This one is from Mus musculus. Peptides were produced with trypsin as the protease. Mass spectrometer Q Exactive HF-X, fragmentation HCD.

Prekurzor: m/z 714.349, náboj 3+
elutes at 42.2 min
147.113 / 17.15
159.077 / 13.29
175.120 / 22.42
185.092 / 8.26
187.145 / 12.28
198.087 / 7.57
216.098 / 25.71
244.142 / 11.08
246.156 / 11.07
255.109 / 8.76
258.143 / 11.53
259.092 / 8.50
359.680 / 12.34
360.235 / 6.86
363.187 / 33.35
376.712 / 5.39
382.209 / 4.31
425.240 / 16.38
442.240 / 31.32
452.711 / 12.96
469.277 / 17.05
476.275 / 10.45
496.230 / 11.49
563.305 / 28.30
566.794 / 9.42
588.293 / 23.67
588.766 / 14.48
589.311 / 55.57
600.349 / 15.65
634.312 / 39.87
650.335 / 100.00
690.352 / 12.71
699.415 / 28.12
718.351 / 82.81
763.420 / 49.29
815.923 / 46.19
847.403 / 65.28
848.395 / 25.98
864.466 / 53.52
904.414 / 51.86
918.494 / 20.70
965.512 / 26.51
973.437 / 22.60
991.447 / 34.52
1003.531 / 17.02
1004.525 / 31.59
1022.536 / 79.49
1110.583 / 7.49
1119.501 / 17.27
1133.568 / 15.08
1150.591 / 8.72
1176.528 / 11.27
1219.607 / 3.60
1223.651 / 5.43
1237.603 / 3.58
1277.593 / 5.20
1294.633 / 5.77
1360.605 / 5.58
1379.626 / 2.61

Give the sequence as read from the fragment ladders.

The neutral mass is 2140.025 Da for the 3+ precursor at m/z 714.349.

y ions read from the C-terminal end; the starting point is water plus a proton (19.018):
y1 147.113: +128.095 = K
y3 363.187: +216.074 = a gap that fits C + L/I, or D + T, or E + S (order open)
y4 476.275: +113.088 = L/I
y5 563.305: +87.030 = S
y6 650.335: +87.030 = S
y7 763.420: +113.085 = L/I
y8 864.466: +101.046 = T
y9 965.512: +101.046 = T
y10 1022.536: +57.024 = G
y11 1150.591: +128.055 = Q
y13 1294.633: +144.042 = a gap that fits G + S (order open)
MH+ - last y ion: 846.40 = a gap (residues unknown)

b ions in order from the N-terminus, measured from a proton (1.007):
b2 244.142: +243.135 = a gap that fits D + K, or R + S (order open)
b4 442.240: +198.098 = a gap that fits P + T (order open)
b5 589.311: +147.071 = F
b6 718.351: +129.040 = E
b7 847.403: +129.052 = E
b8 904.414: +57.011 = G
b9 991.447: +87.033 = S
b10 1119.501: +128.054 = Q
b11 1176.528: +57.027 = G
b12 1277.593: +101.065 = T

Result: [243.135][198.098]FEEGSQGTTLSSL[216.074]K, incomplete where a mass is shown. L stands for leucine or isoleucine, which have the same mass.

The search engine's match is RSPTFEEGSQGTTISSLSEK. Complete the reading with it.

243.135 = RS (calculated 243.133)
198.098 = PT (calculated 198.100)
216.074 = SE (calculated 216.075)
Its calculated mass is 2140.028 Da, and the precursor gives 2140.025.

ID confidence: confident
Annotated peaks: 147.113 [y1]; 363.187 [y3]; 476.275 [y4]; 563.305 [y5]; 650.335 [y6]; 763.420 [y7]; 382.209 [y7++]; 864.466 [y8]; 965.512 [y9]; 1022.536 [y10]; 1150.591 [y11]; 1294.633 [y13]; 244.142 [b2]; 442.240 [b4]; 589.311 [b5]; 718.351 [b6]; 359.680 [b6++]; 847.403 [b7]; 904.414 [b8]; 452.711 [b8++]; 991.447 [b9]; 496.230 [b9++]; 1119.501 [b10]; 1176.528 [b11]; 588.766 [b11++]; 1277.593 [b12]; 258.143 [y2-H2O]; 1004.525 [y10-H2O]; 1133.568 [y11-NH3]; 566.794 [y11-H2O++]; 1219.607 [y12-H2O]; 973.437 [b9-H2O]; 1360.605 [b13-H2O]; 690.352 [a6]; 159.077 [internal GT]; 185.092 [internal SP]; 198.087 [internal SQ-H2O]; 216.098 [internal SQ]; 259.092 [internal EE]